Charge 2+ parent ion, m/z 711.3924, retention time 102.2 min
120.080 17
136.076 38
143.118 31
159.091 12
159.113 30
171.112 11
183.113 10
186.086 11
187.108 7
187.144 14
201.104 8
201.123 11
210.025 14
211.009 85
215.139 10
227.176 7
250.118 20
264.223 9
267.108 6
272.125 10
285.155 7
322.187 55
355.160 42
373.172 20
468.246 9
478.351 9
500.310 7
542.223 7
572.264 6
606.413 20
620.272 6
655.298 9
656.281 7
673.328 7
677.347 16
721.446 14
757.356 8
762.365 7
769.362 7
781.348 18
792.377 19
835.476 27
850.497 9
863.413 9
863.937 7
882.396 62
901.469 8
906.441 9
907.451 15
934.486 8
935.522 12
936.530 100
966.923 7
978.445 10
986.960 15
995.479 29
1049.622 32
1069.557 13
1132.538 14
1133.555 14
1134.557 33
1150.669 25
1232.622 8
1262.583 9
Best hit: GDVTITNDGATILK[+4.0251]
ID confidence: secure, 99%
Also possible: none
Modified residues: a SILAC label on K14 | Molecular formula: C60H100[2H]4N16O23 | Monoisotopic mass: 1420.7711 Da | Share of listed intensity explained: 28% | Bond coverage: 8 of 13 | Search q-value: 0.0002
Peak assignments:
120.080 17 none
136.076 38 none
143.118 31 none
159.091 12 none
159.113 30 none
171.112 11 none
183.113 10 none
186.086 11 none
187.108 7 none
187.144 14 none
201.104 8 none
201.123 11 none
210.025 14 none
211.009 85 none
215.139 10 none
227.176 7 none
250.118 20 none
264.223 9 y2
267.108 6 none
272.125 10 b3
285.155 7 none
322.187 55 none
355.160 42 b4-H2O
373.172 20 b4
468.246 9 b5-H2O
478.351 9 y4
500.310 7 none
542.223 7 none
572.264 6 none
606.413 20 y6
620.272 6 none
655.298 9 none
656.281 7 none
673.328 7 none
677.347 16 none
721.446 14 y7
757.356 8 none
762.365 7 none
769.362 7 none
781.348 18 none
792.377 19 none
835.476 27 y8
850.497 9 none
863.413 9 none
863.937 7 none
882.396 62 none
901.469 8 none
906.441 9 none
907.451 15 none
934.486 8 none
935.522 12 none
936.530 100 y9
966.923 7 none
978.445 10 none
986.960 15 none
995.479 29 none
1049.622 32 y10
1069.557 13 none
1132.538 14 none
1133.555 14 none
1134.557 33 none
1150.669 25 y11
1232.622 8 none
1262.583 9 none

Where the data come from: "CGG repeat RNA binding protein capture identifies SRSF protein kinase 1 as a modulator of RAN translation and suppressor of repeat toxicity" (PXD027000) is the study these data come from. Biological source: Homo sapiens. Recorded for this sample: strain: HEK293T; material: cells; extract: FLAG pull-down of PP7-tagged RNA. Protein cleavage by trypsin. Fragment spectra were generated by HCD and measured on Orbitrap Fusion.